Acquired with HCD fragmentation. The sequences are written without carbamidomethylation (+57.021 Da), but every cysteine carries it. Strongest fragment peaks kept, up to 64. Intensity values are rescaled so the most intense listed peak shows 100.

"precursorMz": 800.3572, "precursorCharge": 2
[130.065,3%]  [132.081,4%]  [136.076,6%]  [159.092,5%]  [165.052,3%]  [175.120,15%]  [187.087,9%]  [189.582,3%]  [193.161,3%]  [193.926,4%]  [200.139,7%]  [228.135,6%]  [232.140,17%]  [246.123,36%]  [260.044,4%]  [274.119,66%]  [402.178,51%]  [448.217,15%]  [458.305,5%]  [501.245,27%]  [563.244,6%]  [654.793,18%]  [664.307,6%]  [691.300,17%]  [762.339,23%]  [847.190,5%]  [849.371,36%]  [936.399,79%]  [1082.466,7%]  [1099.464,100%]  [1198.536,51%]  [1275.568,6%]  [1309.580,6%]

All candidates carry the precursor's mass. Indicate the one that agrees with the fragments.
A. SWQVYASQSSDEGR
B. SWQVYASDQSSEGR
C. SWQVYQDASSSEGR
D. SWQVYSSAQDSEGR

D
Matching b and y ions: 10 for A, 10 for B, 10 for C and 14 for D.

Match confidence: 99%
Peak labels: 1099.464 y10; 936.399 y9; 274.119 b2; 402.178 b3; 1198.536 y11; 246.123 a2; 849.371 y8; 501.245 b4; 762.339 y7; 654.793 y12-H2O 2+; 691.300 y6; 232.140 y2; 175.120 y1; 448.217 y4; 200.139 int. QV-CO; 563.244 y5; 664.307 b5; 1309.580 y12-NH3; 228.135 int. QV; 136.076 imm. Y; 159.092 imm. W